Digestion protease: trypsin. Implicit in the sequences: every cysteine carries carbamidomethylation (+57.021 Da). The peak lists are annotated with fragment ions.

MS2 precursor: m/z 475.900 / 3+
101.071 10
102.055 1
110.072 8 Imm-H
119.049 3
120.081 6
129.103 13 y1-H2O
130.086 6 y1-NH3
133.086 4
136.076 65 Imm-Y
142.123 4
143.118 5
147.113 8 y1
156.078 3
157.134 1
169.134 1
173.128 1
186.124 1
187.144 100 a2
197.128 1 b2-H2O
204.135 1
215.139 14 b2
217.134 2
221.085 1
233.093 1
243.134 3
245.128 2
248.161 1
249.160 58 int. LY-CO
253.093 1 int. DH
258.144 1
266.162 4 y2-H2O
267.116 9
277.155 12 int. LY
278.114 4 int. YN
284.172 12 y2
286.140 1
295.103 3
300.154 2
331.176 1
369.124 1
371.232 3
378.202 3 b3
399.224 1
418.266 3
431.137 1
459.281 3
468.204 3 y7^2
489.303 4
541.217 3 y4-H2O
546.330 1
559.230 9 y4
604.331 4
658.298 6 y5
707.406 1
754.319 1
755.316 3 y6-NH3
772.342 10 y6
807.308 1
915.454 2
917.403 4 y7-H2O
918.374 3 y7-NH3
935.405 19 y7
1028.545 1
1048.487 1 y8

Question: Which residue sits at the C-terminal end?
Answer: K = lysine.

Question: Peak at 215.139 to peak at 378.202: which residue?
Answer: The difference is 163.063, which corresponds to tyrosine (Y), residue mass 163.063.

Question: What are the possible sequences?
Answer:
1. TLYIYNVCDHK (firm)

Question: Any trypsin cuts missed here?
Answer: The peptide contains none.

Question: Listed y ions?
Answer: y1, y2, y4, y5, y6, y7 and y8.

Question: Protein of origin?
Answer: Saccharopine dehydrogenase (B0X64_08450, A0A2A6UY84, Helicobacter pylori), residues 322 to 332; number of other genes with the same peptide: 40.

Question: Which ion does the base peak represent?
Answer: The identity of the m/z 187.144 peak is a2: the first 2 residues (TL), charge 1+, minus CO.